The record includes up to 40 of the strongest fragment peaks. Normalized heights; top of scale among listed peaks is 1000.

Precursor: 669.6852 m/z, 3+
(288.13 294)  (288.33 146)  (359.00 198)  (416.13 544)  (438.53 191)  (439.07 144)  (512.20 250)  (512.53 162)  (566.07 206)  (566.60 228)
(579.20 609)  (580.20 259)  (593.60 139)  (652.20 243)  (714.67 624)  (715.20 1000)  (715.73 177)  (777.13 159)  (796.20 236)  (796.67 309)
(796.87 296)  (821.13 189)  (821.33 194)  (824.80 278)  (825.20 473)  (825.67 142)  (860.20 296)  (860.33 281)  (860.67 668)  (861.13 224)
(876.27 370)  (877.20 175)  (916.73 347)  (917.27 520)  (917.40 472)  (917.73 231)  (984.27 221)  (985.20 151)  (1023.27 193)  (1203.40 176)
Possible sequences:
1. [TMTpro]-DIEDVFYK[Glutaryl]YGAIR, good
Modifications: a TMTpro tag on the N-terminus and glutarylation on K8
Formula: C87[13C]7H140N18[15N]2O28
Theoretical neutral mass: 2006.0321 Da
Precursor mass error: +0.8 ppm
Intensity explained: 55%
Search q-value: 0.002
From protein: Serine/arginine-rich splicing factor 1 (SRSF1, Q07955)
Stretches of unproven order: D1-V5
Fragment assignments:
288.13: y2
359.00: y3
416.13: y4
512.20: b6(2+)
566.60: y8(2+)
579.20: y5
580.20: y5 M+1
593.60: b7(2+)
715.20: b8(2+)
796.67: b9(2+)
821.33: y6
825.20: b10(2+)
860.67: b11(2+)
876.27: b5
877.20: b5 M+1
917.27: b12(2+)
984.27: y7
985.20: y7 M+1

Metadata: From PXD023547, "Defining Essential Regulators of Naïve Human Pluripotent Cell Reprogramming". Taxon: Homo sapiens. The sample: material: pluripotent stem cell chromatin; extract: anti-PCGF3+5 chromatin immunoprecipitation (RIME). Cleaved with trypsin. Mass spectrometer Orbitrap Fusion Lumos, fragmentation CID. Fragment m/z values are accurate only to about 0.5.